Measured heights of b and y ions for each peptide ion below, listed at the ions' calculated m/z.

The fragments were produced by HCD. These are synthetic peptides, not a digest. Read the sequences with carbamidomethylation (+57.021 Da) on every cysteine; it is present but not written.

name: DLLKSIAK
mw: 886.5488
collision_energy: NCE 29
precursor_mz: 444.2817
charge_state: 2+
m_z: [147.11,218.15,229.12,330.23,342.20,386.77,418.27,546.36,557.33,659.45,670.41]
intensity: [0.480,0.150,0.560,0.170,0.040,0.310,0.260,0.650,0.060,1.000,0.050]
annotation: ["y1","y2","b2","y6++","b3","y7++","y4","y5","b5","y6","b6"]

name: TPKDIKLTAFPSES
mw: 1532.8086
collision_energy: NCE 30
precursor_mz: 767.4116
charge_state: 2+
m_z: [199.11,235.09,322.12,327.20,419.18,442.23,484.79,555.31,558.33,566.25,606.85,637.28,650.37,668.36,683.41,714.89,716.89,738.33,796.49,851.41,897.54,968.58,979.51,1092.59,1115.65,1207.62,1299.73,1335.72]
intensity: [0.070,0.060,0.070,0.050,1.000,0.080,0.020,0.130,0.080,0.170,0.080,0.010,0.070,0.080,0.040,0.110,0.060,0.010,0.070,0.010,0.050,0.100,0.040,0.020,0.510,0.040,0.020,0.030]
annotation: ["b2","y2","y3","b3","y4","b4","b9++","b5","b10++","y5","b11++","y6","b12++","y12++","b6","b13++","y13++","y7","b7","y8","b8","b9","y9","y10","b10","y11","b12","y12"]

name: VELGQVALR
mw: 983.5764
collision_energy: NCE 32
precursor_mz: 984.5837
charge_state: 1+
m_z: [175.12,229.12,288.20,342.20,359.24,399.22,458.31,527.28,586.37,626.35,643.39,697.39,756.47,810.47]
intensity: [0.600,0.130,0.060,0.150,0.100,0.070,0.060,0.290,0.040,0.240,0.040,0.140,1.000,0.050]
annotation: ["y1","b2","y2","b3","y3","b4","y4","b5","y5","b6","y6","b7","y7","b8"]

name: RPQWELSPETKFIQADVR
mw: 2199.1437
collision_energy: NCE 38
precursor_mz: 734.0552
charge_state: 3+
m_z: [175.12,195.11,254.16,274.19,382.22,389.21,449.23,460.25,568.30,588.31,697.34,701.39,750.39,810.43,848.46,897.46,976.56,994.51,1077.61,1123.55,1224.60,1303.70,1352.70]
intensity: [0.260,0.020,0.050,1.000,0.030,0.060,0.020,0.060,0.070,0.150,0.260,0.240,0.060,0.110,0.410,0.260,0.080,0.020,0.070,0.180,0.080,0.030,0.020]
annotation: ["y1","y3++","b2","y2","b3","y3","b7++","y4","b4","y5","b5","y6","b12++","b6","y7","b7","y8","b8","y9","b9","b10","y11","b11"]

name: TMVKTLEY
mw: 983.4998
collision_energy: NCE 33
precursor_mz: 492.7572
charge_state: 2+
m_z: [182.08,233.10,311.12,332.16,442.23,460.26,561.31,653.35,674.39,752.42,803.43,883.46]
intensity: [1.000,0.550,0.100,0.100,0.030,0.070,0.120,0.300,0.090,0.690,0.110,0.080]
annotation: ["y1","b2","y2","b3","y7++","b4","b5","y5","b6","y6","b7","y7"]

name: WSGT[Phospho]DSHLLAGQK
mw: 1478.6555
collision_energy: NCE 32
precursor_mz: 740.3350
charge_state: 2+
m_z: [147.11,274.12,275.17,332.19,403.23,516.31,575.27,629.40,647.30,766.46,853.49,968.52,1077.44,1148.48,1206.55,1293.58]
intensity: [0.540,0.310,0.120,0.690,1.000,0.720,0.080,0.540,0.360,0.380,0.560,0.400,0.130,0.090,0.130,0.160]
annotation: ["y1","b2","y2","y3","y4","y5","y10++","y6","y12++","y7","y8","y9","b9","b10","y11","y12"]

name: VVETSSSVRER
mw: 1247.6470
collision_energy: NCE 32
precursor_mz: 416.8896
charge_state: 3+
m_z: [175.12,199.14,304.16,323.69,367.20,410.72,461.24,525.76,575.30,646.36,733.40,820.43,921.47]
intensity: [0.140,0.090,0.030,0.010,0.030,0.080,0.360,1.000,0.380,0.020,0.030,0.030,0.020]
annotation: ["y1","b2","y2","y5++","y6++","y7++","y8++","y9++","y10++","y5","y6","y7","y8"]

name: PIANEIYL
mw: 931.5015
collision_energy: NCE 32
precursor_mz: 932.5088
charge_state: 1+
m_z: [211.14,282.18,295.17,396.22,525.27,638.35,801.41]
intensity: [0.280,0.280,0.070,0.280,1.000,0.270,0.040]
annotation: ["b2","b3","y2","b4","b5","b6","b7"]

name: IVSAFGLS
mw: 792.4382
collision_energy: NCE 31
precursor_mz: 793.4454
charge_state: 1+
m_z: [213.16,219.13,300.19,371.23,423.22,518.30,575.32,688.40]
intensity: [1.000,0.333,0.617,0.383,0.457,0.210,0.568,0.148]
annotation: ["b2","y2","b3","b4","y4","b5","b6","b7"]